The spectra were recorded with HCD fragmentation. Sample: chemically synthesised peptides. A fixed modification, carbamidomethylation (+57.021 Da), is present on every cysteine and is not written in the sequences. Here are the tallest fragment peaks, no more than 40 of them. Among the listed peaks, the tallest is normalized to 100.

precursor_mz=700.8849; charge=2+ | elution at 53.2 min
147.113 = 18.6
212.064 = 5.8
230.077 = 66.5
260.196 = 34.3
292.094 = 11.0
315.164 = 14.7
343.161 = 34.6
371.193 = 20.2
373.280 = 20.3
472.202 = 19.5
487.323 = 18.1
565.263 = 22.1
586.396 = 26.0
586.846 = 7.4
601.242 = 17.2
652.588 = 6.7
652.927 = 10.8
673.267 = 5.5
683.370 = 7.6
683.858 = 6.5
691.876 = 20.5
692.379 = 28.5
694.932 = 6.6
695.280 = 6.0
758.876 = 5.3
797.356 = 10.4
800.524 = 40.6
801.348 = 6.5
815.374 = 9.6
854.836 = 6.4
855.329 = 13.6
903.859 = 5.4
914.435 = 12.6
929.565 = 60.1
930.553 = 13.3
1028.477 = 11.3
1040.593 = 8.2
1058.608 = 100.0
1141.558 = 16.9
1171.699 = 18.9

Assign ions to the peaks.
y1	147.113
y2	260.196
y3	373.280
y4	487.323
y5	586.396
y7	800.524
y8	929.565
y9	1058.608
y10	1171.699
b2	230.077
b3	343.161
b4	472.202
b5	601.242
b7	815.374
b8	914.435
b9	1028.477
y9-H2O	1040.593
b2-H2O	212.064
a3	315.164
precursor-H2O++	691.876
precursor-NH3++	692.379

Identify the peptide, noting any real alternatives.
1) DNIEETLVNILK (confident)

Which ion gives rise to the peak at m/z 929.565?
The peak at m/z 929.565 belongs to y8, i.e. the last 8 residues (ETLVNILK), charge 1+.

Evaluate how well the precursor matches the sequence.
Calculated m/z: 700.8852; error: -0.4 ppm.